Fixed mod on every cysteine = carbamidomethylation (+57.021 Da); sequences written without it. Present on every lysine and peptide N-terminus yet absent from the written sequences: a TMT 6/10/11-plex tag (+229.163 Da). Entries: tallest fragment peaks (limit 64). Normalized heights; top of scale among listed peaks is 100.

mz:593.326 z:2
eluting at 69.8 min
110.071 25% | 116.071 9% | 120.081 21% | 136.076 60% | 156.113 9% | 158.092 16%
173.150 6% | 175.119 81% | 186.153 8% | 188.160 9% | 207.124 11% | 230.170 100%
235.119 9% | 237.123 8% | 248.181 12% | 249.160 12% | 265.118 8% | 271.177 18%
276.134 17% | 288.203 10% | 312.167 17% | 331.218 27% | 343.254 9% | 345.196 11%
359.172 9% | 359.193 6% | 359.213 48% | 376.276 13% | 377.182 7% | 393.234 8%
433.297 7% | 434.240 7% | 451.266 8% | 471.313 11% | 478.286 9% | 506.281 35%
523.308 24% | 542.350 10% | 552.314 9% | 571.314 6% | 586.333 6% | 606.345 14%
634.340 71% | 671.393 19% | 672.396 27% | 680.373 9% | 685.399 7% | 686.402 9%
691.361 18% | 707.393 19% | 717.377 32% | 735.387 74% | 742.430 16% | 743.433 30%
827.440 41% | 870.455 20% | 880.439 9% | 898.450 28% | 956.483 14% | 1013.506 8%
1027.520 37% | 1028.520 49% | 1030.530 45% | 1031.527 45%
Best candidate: EFQTYIR (99%)
Modifications: only the fixed ones
Formula: C52[13C]4H85N12[15N]O15
Calculated mass: 1184.6393 Da
Cleavages seen: 6 of 6
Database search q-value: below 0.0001
Protein match: AP-3 complex subunit beta-2 (Ap3b2, Q9JME5)
Annotated peaks: 120.081 imm. F, 136.076 imm. Y, 158.092 y1-NH3, 175.119 y1, 230.170 intact tag, 237.123 int TY-CO, 265.118 int TY, 271.177 y2-NH3, 276.134 int FQ, 288.203 y2, 331.218 a1, 359.172 int FQT-H2O, 359.213 b1, 377.182 int FQT, 434.240 y3-NH3, 451.266 y3, 478.286 a2, 506.281 b2, 552.314 y4, 606.345 a3, 634.340 b3, 680.373 y5, 707.393 a4, 717.377 b4-H2O, 735.387 b4, 827.440 y6, 870.455 a5, 880.439 b5-H2O, 898.450 b5
Looks chimeric with: LQAEAPHIVVGTPGR/3 at m/z 592.01, with 471.313 b2, 542.350 b3, 586.333 y6, 671.393 b4, 685.399 y7, 742.430 b5

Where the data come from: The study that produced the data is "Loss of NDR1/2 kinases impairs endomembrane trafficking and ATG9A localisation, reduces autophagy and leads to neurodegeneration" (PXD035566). Species of origin: Mus musculus. Sample details: strain: C57BL/6J background; material: hippocampus; time: postnatal day 20; extract: total proteome (phospho-enrichment flow-through), high-pH reversed-phase fraction; tmt mix: 5 control and 5 Ndr1/2 double knockout hippocampi; fraction: high-pH fraction 4. Enzyme: trypsin. Mass spectrometer Orbitrap Eclipse, fragmentation HCD.